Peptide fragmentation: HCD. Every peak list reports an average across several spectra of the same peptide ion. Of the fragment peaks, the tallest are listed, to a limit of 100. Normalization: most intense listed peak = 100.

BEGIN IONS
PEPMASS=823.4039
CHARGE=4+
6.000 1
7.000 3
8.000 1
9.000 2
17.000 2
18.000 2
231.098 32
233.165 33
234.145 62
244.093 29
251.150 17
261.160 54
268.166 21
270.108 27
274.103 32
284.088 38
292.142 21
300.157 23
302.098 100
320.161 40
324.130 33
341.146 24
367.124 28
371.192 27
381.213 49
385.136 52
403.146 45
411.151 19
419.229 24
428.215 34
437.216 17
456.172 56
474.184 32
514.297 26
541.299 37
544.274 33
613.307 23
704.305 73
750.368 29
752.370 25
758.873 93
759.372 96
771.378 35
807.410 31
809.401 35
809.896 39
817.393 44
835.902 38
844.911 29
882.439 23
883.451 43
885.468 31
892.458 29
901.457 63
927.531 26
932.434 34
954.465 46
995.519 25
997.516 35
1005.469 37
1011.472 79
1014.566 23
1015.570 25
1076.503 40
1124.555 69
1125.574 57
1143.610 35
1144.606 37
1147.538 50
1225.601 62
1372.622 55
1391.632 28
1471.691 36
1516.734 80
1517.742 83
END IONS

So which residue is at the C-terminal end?
The residue is lysine (K).

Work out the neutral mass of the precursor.
3289.586 Da, the result of (m/z minus 1.00728) times 4.

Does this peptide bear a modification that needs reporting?
Yes, it bears carbamidomethylation on C26.

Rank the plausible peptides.
DGETAFVLGHEFSVIATPGHTLGHIC[+57.0215]YFSK
Match probability: 99%
Competing matches: none in contention

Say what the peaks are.
231.098: internal ET
234.145: y2
251.150: internal HI
274.103: a3
284.088: b3-H2O
292.142: internal PGH
302.098: b3
320.161: internal TAF
324.130: internal GHE
381.213: y3
385.136: b4-H2O
403.146: b4
419.229: internal TAFV
437.216: internal LGHE
456.172: b5-H2O
474.184: b5
544.274: y4
613.307: y10++
704.305: y5
750.368: y13-NH3++
758.873: y13++
759.372: y13++ M+1
809.401: y14++
809.896: y14++ M+1
817.393: y6
835.902: y15-H2O++
844.911: y15++
892.458: y16-H2O++
901.457: y16++
1011.472: y8
1124.555: y9
1125.574: y9 M+1
1225.601: y10
1372.622: b13-H2O
1471.691: b14-H2O
1516.734: y13
1517.742: y13 M+1